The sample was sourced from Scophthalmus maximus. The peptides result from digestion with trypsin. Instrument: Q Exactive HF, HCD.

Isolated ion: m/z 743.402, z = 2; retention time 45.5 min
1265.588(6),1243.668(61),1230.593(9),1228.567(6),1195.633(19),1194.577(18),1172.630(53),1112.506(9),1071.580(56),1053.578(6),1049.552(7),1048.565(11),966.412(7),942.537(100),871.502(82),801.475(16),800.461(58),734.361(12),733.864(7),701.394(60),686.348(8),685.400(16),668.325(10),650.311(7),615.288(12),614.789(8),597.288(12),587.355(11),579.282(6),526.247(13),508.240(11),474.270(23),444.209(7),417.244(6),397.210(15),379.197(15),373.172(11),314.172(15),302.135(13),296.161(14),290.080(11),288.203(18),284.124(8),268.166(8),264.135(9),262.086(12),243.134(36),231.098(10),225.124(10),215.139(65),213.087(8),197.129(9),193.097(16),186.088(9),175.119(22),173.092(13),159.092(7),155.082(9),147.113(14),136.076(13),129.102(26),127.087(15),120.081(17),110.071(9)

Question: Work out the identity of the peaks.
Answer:
ion	m/z
y1 +R	175.119
y2 +L	288.203
y3 +E	417.244
y4 +G	474.270
y5 +L	587.355
y6 +N	701.394
y7 +V	800.461
y8 +A	871.502
y9 +A	942.537
y10 +E	1071.580
y11 +T	1172.630
y12 +A	1243.668
b2 +EI	243.134
b3 +A	314.172
y10-H2O	1053.578
b2-H2O	225.124
b3-H2O	296.161
b4-H2O	397.210
b5-H2O	526.247
b6-H2O	597.288
b7-H2O	668.325
a2	215.139
AT-H2O internal	155.082
AT internal	173.092
TE-H2O internal	213.087
TE internal	231.098
ATE-H2O internal	284.124
ATE internal	302.135
ATEA internal	373.172

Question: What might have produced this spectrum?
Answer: EIATEAAVNLGELR, 0.99

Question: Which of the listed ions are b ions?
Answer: b2 and b3.

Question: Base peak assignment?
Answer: m/z 942.537 is assigned as y9, that is, the last 9 residues (AAVNLGELR), charge 1+.

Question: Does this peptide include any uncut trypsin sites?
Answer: There are none.

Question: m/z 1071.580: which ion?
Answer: The m/z 1071.580 peak is y10, meaning the last 10 residues (EAAVNLGELR), charge 1+.